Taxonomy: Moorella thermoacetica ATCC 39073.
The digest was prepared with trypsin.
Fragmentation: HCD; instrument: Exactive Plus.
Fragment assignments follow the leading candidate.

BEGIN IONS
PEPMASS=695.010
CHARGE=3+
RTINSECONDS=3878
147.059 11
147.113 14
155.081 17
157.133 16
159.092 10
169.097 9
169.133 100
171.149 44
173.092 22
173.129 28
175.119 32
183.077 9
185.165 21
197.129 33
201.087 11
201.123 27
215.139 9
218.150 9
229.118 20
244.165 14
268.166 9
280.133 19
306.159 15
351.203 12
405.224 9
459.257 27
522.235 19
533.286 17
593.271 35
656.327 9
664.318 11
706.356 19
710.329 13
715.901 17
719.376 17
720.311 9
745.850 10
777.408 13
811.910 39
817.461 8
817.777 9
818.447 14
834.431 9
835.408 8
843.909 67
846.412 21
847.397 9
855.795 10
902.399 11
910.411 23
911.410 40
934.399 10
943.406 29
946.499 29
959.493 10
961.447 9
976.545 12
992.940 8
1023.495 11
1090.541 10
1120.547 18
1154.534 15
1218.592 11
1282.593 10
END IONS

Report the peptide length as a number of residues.
Its length is 19 residues.

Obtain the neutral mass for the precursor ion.
A neutral mass of 2082.008 Da follows from (m/z − 1.00728) × 3.

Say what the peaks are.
{"173.092": "a2", "175.119": "y1", "183.077": "b2-H2O", "201.087": "b2", "268.166": "internal-APV", "306.159": "y2", "405.224": "internal-PVAH", "522.235": "y4", "533.286": "internal-PVAHQ", "593.271": "y5", "664.318": "internal-PVAHQM", "706.356": "y6", "710.329": "y12++", "745.850": "y13++", "811.910": "y15-CH4SO++", "843.909": "y15++", "846.412": "y8-CH4SO", "910.411": "y8", "959.493": "y9-CH4SO", "1023.495": "y9", "1090.541": "y10-CH4SO", "1154.534": "y10", "1218.592": "y11-CH4SO", "1282.593": "y11"}

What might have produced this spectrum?
EAPVPVAHQMLGM[+15.9949]IASEMR
Match probability: 99%

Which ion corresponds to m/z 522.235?
The identity of the m/z 522.235 peak is y4: the last 4 residues (SEMR), charge 1+.

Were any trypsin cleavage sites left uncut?
The peptide contains none.